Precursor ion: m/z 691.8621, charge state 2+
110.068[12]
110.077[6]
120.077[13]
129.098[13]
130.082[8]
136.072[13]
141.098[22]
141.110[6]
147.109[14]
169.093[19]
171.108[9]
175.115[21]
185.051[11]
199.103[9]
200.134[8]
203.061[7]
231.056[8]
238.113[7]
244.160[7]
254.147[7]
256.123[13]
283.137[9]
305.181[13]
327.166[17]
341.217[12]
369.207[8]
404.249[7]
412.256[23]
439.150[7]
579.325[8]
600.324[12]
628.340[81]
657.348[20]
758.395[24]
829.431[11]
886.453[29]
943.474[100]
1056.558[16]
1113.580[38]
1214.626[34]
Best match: APTGLGGATGPAAWR (firm)
Modifications: none | Formula: C61H95N19O18 | Precursor error: -0.4 ppm | Intensity explained: 43% | Bond coverage: 9 of 14 | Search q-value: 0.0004 | Neutral mass: 1381.710 Da
Fragment matches: 327.17 [b4] | 600.32 [y5] | 657.35 [y6] | 758.40 [y7] | 829.43 [y8] | 886.45 [y9] | 943.47 [y10] | 1056.56 [y11] | 1113.58 [y12] | 1214.63 [y13]

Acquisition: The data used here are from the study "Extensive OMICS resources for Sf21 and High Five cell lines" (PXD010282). The study's record names Spodoptera frugiperda and Trichoplusia ni. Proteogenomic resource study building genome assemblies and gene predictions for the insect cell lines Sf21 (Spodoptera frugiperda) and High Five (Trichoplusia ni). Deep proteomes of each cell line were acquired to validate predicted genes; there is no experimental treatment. Sample conditions: strain: Sf21; material: cells; extract: tryptic peptides, high pH reversed-phase prefractionated; method: MaxQuant Andromeda peak list, HCD FTMS. Digestion enzyme: trypsin. The software merged each recognised isotope cluster into one peak at charge 1.